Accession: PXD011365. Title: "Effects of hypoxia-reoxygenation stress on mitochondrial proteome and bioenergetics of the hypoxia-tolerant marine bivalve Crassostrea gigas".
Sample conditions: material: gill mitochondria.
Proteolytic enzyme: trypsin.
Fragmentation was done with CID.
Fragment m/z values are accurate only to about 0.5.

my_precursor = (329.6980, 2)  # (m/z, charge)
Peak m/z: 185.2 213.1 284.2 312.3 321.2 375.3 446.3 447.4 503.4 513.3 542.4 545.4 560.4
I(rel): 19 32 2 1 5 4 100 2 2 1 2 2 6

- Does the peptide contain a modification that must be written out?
  Negative.

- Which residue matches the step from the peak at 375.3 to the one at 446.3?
  Taking the difference yields 71.0, in agreement with alanine (A), residue mass 71.0.

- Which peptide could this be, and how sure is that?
  LVAGGNK
Estimated confidence: 98%

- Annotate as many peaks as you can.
  185.2 [a2] | 213.1 [b2] | 284.2 [b3] | 375.3 [y4] | 446.3 [y5] | 447.4 [y5 isotope] | 545.4 [y6]